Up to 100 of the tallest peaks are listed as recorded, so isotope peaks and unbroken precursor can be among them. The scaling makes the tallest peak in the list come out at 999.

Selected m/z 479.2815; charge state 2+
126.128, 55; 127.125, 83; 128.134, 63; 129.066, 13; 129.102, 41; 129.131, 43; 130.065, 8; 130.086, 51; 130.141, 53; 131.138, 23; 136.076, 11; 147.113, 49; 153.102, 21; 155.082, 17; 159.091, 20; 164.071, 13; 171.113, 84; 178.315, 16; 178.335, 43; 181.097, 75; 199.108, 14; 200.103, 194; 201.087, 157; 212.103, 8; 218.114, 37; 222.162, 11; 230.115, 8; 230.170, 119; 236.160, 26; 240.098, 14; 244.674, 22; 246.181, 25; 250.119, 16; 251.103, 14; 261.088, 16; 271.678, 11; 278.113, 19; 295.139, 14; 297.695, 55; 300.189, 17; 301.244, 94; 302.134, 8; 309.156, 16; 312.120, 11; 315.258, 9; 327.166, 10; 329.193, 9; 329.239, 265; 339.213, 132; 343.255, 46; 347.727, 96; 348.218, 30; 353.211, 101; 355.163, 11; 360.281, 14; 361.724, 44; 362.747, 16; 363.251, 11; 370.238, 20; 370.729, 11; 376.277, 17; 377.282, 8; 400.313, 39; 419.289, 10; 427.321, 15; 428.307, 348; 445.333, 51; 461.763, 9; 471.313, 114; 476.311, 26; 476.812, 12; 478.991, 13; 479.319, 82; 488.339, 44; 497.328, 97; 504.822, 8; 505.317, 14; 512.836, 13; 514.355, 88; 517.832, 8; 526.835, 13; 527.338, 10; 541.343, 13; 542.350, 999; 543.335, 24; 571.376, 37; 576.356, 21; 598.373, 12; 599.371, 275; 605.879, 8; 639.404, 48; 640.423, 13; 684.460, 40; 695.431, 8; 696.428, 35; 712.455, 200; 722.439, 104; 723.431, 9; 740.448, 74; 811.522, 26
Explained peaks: 218.114 (y2); 329.239 (b1); 428.307 (b2); 542.350 (b3); 639.404 (b4); 740.448 (b5); 200.103 (y2-H2O); 201.087 (y2-NH3); 302.134 (y3-NH3); 722.439 (b5-H2O); 723.431 (b5-NH3); 301.244 (a1); 400.313 (a2); 514.355 (a3); 712.455 (a5); 171.113 (int(PT-CO)); 181.097 (int(PT-H2O)); 199.108 (int(PT)); 212.103 (int(NP)); 230.115 (int(TQ)); 309.156 (int(PTQ-H2O)); 327.166 (int(PTQ)); 230.170 (whole tag); 126.128 (tag reporter); 127.125 (tag reporter); 128.134 (tag reporter); 129.131 (tag reporter); 130.141 (tag reporter); 131.138 (tag reporter)
Call: [TMT6plex]-VVNPTQA
Posterior probability: 99%
Modifications: a TMT 6/10/11-plex tag on the N-terminus | Share of listed intensity explained: 60% | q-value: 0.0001 | Protein: Alpha-1-antiproteinase (SERPINA1, P34955) | Protein positions: 410-416 | Organism: Bos taurus | Observed mass: 956.548 Da | Residues the ladder does not order: Q6-A7

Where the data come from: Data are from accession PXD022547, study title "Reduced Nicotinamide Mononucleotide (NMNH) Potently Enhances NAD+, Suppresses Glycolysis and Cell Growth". Taxon: Homo sapiens. The protease here was trypsin. For these measurements the instrument was Orbitrap Fusion Lumos and fragmentation was done by HCD.